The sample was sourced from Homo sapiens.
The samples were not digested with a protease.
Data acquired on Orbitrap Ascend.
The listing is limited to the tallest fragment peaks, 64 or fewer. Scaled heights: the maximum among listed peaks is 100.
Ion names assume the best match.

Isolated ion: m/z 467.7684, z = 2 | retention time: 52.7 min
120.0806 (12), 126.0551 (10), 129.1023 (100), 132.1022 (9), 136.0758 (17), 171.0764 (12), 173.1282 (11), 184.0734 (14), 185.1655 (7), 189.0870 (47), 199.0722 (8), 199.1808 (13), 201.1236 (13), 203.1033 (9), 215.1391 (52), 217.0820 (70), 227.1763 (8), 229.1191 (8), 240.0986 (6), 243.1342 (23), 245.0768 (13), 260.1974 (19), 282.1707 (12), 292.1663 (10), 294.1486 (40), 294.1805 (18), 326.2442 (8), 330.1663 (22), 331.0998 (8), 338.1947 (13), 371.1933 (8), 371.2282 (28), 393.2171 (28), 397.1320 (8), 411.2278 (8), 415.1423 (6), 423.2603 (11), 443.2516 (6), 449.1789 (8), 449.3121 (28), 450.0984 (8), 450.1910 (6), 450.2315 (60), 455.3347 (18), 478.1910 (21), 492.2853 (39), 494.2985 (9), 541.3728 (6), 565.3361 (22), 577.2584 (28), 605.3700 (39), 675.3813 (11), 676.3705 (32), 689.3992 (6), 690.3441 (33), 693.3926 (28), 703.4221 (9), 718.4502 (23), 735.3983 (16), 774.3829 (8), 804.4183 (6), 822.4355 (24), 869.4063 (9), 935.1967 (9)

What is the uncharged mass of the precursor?
Taking the proton mass 1.00728 off the m/z and then multiplying by 2 gives 933.522 Da.

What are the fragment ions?
m/z 189.0870: a2
m/z 199.0722: b2-18
m/z 217.0820: b2
m/z 294.1486: y2
m/z 326.2442: int LLV
m/z 330.1663: b3
m/z 393.2171: y3
m/z 443.2516: b4
m/z 492.2853: y4
m/z 541.3728: y5-64
m/z 605.3700: y5
m/z 718.4502: y6

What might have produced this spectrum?
SELLVVKM(ox)
Conf.: secure

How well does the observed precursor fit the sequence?
The deviation from the calculated m/z of 467.7675 is +1.9 ppm.